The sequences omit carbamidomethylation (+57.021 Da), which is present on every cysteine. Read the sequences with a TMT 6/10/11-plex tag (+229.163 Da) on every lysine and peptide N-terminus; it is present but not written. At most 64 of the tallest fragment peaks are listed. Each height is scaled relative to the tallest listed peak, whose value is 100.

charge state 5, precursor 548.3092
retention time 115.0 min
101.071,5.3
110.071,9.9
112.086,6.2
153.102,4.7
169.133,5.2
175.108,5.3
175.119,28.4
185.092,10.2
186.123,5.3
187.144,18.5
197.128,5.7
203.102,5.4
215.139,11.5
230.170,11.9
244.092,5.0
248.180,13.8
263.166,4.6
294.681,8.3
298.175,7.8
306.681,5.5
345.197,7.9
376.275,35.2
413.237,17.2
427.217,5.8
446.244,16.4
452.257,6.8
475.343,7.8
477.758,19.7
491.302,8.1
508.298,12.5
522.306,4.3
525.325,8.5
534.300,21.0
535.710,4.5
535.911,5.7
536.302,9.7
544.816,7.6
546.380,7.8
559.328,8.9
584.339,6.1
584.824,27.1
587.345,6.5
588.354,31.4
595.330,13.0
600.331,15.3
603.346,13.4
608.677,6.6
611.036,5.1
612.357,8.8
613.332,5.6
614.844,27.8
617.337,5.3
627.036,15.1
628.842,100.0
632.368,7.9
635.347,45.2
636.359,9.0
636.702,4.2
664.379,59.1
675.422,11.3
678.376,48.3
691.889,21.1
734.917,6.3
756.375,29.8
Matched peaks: 175.119 = y1 +R, 525.325 = y4 +PPR, 263.166 = y4^2, 612.357 = y5 +S, 306.681 = y5^2, 413.237 = y7^2 +NV, 477.758 = y8^2 +E, 534.300 = y9^2 +L, 584.824 = y10^2 +T, 635.347 = y11^2 +T, 691.889 = y12^2 +I, 664.379 = y18^3, 345.197 = b1 +D, 446.244 = b2 +T, 559.328 = b3 +L, 452.257 = b6^2 +TSR, 536.302 = b8^2 +PA, 600.331 = b9^2 +Q, 628.842 = b10^2 +G, 678.376 = b11^2 +V, 734.917 = b12^2 +I, 508.298 = y4-17, 595.330 = y5-17, 175.108 = internal TT-28, 185.092 = internal SP, 187.144 = internal TL-28, 197.128 = internal TL-18, 203.102 = internal TT, 215.139 = internal TL, 244.092 = internal EN, 101.071 = imm(Q), 112.086 = imm(R-17), 230.170 = intact tag
Suggested sequence: DTLTSRPAQGVITTLENVSPPRR
Reliability: high
Alternative assignments: -
Chemical formula: C114[13C]4H202N35[15N]O38
Calculated monoisotopic mass: 2736.5085 Da
Intensity explained: 65%
Protein match: Fibronectin (Fn1, P11276)
Protein's organism: Mus musculus
Neutral mass: 2736.510 Da

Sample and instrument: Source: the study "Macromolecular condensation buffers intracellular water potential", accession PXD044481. organism=Mus musculus. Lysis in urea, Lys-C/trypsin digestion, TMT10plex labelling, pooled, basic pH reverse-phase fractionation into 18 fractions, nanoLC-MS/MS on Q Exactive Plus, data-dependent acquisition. The sample: material: primary lung fibroblasts; tmt channels: control, hypoosmotic, hyperosmotic, low temperature, high temperature (duplicates) mixed in one run. Protease used: trypsin. Fragmentation | HCD.